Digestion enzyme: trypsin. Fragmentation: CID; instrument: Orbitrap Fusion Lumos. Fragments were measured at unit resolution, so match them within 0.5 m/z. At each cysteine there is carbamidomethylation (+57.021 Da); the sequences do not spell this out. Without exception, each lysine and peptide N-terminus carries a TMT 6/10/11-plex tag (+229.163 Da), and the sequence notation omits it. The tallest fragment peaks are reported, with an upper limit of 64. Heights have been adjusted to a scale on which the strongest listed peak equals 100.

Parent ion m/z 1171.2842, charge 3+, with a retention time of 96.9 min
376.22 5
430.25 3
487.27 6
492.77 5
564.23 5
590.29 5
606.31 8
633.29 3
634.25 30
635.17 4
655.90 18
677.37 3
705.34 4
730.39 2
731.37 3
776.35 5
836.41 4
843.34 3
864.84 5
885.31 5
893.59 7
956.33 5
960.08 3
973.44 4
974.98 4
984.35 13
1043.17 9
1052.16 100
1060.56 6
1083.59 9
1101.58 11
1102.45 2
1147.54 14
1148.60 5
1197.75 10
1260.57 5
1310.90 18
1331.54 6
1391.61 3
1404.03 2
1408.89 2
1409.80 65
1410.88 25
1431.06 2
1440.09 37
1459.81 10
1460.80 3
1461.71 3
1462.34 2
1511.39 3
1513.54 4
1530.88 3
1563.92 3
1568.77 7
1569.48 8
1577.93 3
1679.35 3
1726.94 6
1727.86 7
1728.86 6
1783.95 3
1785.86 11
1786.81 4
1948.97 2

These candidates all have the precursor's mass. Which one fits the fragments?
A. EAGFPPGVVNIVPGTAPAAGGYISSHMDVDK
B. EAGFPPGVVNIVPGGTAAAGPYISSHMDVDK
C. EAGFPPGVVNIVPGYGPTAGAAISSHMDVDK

Option C: EAGFPPGVVNIVPGYGPTAGAAISSHMDVDK. Ion matches (b and y): 31 for A, 31 for B and 40 for C.

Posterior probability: 0.99
Peak assignments: 376.22 = y1, 590.29 = y3, 705.34 = y4, 836.41 = y5, 973.44 = y6, 1060.56 = y7, 1147.54 = y8, 1260.57 = y9, 1331.54 = y10, 1459.81 = y12, 730.39 = y12 2+, 1530.88 = y13, 864.84 = y15 2+, 1785.86 = y16, 893.59 = y16 2+, 1948.97 = y17, 974.98 = y17 2+, 1052.16 = y19 2+, 1101.58 = y20 2+, 1440.09 = y27 2+, 1513.54 = y28 2+, 430.25 = b2, 487.27 = b3, 634.25 = b4, 731.37 = b5, 984.35 = b8, 1083.59 = b9, 1197.75 = b10, 1310.90 = b11, 655.90 = b11 2+, 1409.80 = b12, 1563.92 = b14, 1726.94 = b15, 1783.95 = b16, 1511.39 = b29 2+, 1043.17 = y19-H2O 2+, 606.31 = a4, 635.17 = b4 isotope, 1148.60 = y8 isotope, 1410.88 = b12 isotope, 1460.80 = y12 isotope, 1727.86 = b15 isotope, 1786.81 = y16 isotope